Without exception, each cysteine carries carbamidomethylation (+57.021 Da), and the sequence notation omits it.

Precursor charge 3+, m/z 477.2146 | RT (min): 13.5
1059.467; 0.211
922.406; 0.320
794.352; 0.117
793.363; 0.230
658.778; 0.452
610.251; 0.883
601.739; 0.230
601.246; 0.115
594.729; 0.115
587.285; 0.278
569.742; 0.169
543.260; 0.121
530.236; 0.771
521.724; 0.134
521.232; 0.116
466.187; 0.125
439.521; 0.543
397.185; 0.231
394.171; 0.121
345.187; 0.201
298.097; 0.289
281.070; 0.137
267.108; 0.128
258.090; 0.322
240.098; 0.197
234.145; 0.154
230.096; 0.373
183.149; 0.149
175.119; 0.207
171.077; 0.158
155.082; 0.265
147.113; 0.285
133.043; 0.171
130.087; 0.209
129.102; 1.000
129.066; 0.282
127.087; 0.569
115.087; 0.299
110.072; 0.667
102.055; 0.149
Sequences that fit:
1. LPCHENRECSK [0.99]
Theoretical neutral mass: 1428.6238 Da; Backbone bonds with an ion: 8 of 10; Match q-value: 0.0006; Species: Homo sapiens; Observed mass: 1428.622 Da
Matched peaks:
- 102.055: imm E
- 110.072: imm H
- 129.102: y(1)-H2O
- 130.087: y(1)-NH3
- 133.043: imm C(cam)
- 147.113: y(1)
- 183.149: a(2)
- 230.096: internal PC-CO
- 234.145: y(2)
- 258.090: internal PC
- 267.108: internal HE
- 298.097: internal CH
- 394.171: y(3)
- 397.185: y(6)++
- 439.521: y(10)+++
- 521.232: y(8)-H2O++
- 521.724: y(8)-NH3++
- 530.236: y(8)++
- 601.246: y(9)-H2O++
- 601.739: y(9)-NH3++
- 610.251: y(9)++
- 658.778: y(10)++
- 793.363: y(6)
- 922.406: y(7)
- 1059.467: y(8)

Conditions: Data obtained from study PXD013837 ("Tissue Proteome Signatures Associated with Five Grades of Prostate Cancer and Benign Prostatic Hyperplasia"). The sample comes from Homo sapiens. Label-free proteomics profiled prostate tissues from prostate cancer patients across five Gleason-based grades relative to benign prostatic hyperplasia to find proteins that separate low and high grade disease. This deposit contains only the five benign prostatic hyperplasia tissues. Conditions of this sample: material: prostate tissue; clinical group: benign prostatic hyperplasia. Proteins were digested with trypsin. Setup: Q Exactive, HCD.